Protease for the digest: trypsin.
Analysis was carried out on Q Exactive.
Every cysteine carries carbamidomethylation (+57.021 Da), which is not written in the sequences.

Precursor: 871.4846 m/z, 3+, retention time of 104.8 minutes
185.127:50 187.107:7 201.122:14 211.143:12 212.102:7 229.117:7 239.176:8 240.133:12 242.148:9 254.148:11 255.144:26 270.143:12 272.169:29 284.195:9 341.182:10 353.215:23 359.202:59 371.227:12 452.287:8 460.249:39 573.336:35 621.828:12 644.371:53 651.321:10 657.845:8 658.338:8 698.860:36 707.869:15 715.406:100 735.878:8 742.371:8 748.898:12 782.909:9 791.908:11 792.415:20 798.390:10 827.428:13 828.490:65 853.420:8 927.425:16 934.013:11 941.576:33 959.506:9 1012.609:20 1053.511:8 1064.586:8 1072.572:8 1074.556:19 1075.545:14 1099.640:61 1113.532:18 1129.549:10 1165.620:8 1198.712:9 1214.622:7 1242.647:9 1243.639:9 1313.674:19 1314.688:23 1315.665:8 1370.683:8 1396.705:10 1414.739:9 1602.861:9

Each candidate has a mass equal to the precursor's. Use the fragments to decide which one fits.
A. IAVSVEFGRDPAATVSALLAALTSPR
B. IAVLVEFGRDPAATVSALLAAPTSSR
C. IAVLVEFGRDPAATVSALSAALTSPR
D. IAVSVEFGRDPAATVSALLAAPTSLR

A
Matched ions (b and y): 21 for A, 2 for B, 8 for C and 18 for D.

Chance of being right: 0.99
Fragment ions: y_2 = 272.169; y_3 = 359.202; y_4 = 460.249; y_5 = 573.336; y_6 = 644.371; y_7 = 715.406; y_8 = 828.490; y_9 = 941.576; y_10 = 1012.609; y_11 = 1099.640; y_12 = 1198.712; y_19(2+) = 934.013; b_2 = 185.127; b_3 = 284.195; b_4 = 371.227; b_10 = 1074.556; b_12 = 1242.647; b_12(2+) = 621.828; b_13 = 1313.674; b_14 = 1414.739; b_14(2+) = 707.869; y_2-NH3 = 255.144; b_4-H2O = 353.215; b_5-H2O = 452.287; b_14-H2O = 1396.705; b_14-H2O(2+) = 698.860; b_15-NH3(2+) = 748.898; b_16-H2O(2+) = 791.908; b_16-NH3(2+) = 792.415; b_17-H2O(2+) = 827.428; int(VS) = 187.107; int(TV) = 201.122; int(VE) = 229.117; int(PAA) = 240.133; int(PAAT) = 341.182; b_13 iso1 = 1314.688